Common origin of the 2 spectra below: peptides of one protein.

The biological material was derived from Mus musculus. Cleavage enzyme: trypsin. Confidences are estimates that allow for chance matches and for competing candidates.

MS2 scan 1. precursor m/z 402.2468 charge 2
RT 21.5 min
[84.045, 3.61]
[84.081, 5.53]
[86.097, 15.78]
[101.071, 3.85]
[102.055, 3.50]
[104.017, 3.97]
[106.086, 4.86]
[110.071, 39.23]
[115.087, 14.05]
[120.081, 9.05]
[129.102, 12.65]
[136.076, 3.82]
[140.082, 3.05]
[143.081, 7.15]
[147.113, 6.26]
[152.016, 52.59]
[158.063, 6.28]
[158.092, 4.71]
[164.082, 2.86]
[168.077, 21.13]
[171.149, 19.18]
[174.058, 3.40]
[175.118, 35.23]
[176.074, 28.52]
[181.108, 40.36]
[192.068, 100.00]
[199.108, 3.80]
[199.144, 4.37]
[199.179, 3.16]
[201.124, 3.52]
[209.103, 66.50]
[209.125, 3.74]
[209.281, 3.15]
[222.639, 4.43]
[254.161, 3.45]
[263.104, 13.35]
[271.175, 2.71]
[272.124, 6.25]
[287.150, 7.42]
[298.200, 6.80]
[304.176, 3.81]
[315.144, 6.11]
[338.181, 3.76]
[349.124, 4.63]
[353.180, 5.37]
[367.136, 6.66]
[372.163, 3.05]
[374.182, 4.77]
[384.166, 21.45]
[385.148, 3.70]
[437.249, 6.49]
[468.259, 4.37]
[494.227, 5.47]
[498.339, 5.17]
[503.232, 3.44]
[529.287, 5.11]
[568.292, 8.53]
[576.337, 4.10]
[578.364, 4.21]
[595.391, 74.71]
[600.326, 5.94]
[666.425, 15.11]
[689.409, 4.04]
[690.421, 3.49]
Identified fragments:
  595.391 y5
  209.103 b2
  181.108 a2
  110.071 immonium H
  175.118 y1
  86.097 immonium L/I
  666.425 y6
  298.200 y5^2+
  498.339 y4
  158.092 y1-NH3
  578.364 y5-NH3
  271.175 y2-NH3
Sequence: HAPPLLR - 0.98

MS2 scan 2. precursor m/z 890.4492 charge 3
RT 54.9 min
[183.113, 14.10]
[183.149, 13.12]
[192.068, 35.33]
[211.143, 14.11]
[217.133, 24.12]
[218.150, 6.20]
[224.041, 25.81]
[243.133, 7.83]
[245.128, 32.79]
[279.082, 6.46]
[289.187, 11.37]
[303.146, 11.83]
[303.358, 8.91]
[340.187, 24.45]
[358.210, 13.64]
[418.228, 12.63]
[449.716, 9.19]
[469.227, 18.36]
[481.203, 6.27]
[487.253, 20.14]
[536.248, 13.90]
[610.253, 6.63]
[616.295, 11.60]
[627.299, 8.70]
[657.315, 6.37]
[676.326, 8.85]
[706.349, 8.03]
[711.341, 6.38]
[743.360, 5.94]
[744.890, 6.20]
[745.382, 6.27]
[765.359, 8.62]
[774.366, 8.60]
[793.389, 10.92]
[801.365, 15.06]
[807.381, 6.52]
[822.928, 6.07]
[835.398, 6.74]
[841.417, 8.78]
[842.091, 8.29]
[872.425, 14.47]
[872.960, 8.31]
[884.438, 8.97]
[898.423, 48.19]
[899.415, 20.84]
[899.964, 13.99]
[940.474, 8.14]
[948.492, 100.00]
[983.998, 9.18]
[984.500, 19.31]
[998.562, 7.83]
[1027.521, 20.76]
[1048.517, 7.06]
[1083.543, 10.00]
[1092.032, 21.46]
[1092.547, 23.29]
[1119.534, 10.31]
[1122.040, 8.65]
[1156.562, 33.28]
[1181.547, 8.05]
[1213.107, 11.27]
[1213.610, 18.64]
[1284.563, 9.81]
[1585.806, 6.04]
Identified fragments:
  948.492 y18^2+
  898.423 y9
  1156.562 y22^2+
  245.128 b2
  340.187 int PLE
  217.133 a2
  1092.032 y21^2+
  1027.521 y20^2+
  487.253 b4
  984.500 y19^2+ 13C
  1213.610 y23^2+ 13C
  469.227 int PLEE
  801.365 y8
  211.143 int PL
  899.964 y17^2+
  358.210 b3
  183.149 int PL-CO
  418.228 y4
  616.295 b5
  289.187 y3
  1213.107 y23^2+
  1083.543 y21-NH3^2+
  449.716 y9^2+
  983.998 y19^2+
  884.438 precursor-H2O^3+
  627.299 int PLEESA
  774.366 b7
  1181.547 y11
  243.133 int LE
  481.203 int PPGND
  744.890 b14^2+
  218.150 y2
  822.928 y15^2+
  1585.806 b15
Sequence: FPLEESAPPGPRPLPWPPGNDEAAK - 0.99

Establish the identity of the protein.
Protein PRRC2A (Prrc2a, Q7TSC1).